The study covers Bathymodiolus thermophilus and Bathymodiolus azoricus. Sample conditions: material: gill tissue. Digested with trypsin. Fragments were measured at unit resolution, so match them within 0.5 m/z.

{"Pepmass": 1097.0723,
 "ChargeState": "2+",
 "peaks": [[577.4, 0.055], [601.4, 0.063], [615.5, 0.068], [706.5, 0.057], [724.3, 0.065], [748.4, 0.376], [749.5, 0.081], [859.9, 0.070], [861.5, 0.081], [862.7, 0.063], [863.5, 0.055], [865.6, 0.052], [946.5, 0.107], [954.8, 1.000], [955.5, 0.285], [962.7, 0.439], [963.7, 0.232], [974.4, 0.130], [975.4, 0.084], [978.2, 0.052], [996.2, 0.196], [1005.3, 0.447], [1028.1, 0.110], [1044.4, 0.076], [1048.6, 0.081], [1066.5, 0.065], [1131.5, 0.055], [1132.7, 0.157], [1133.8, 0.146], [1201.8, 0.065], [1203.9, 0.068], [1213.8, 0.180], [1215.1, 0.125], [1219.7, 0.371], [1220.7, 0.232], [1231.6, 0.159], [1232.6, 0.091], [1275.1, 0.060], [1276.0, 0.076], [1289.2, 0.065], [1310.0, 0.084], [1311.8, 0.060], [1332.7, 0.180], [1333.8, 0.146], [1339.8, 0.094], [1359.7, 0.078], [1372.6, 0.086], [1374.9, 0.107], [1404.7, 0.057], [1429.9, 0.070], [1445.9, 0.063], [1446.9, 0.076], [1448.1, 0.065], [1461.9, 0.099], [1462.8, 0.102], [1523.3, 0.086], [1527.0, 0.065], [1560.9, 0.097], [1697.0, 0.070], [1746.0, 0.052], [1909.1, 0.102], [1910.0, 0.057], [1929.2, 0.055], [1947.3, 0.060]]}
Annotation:
601.4,y12-H2O++
615.5,y6-H2O+
748.4,y7+
749.5,y7+ iso1
861.5,y8+ or b8+
946.5,a9+
954.8,y18++
962.7,y9+
963.7,y9+ iso1
974.4,b9+
975.4,b9+ iso1
996.2,y19-H2O++
1005.3,y19++
1132.7,y11+
1201.8,y12-H2O+
1213.8,b12-H2O+
1219.7,y12+
1220.7,y12+ iso1
1231.6,b12+
1232.6,b12+ iso1
1332.7,y13+ or b13+
1445.9,b14+
1461.9,y14+
1462.8,y14+ iso1
1560.9,b15+
1929.2,b19-NH3+
Candidate peptides: {"AITPDFSEISGLTIDGNTLTK": "confident, 99%"}
Chemical formula: C96H157N23O35
Calculated mass: 2192.1212 Da
Precursor error: +4.0 ppm
Matched intensity: 62%
Bond coverage: 8 of 20
Precursor neutral mass: 2192.130 Da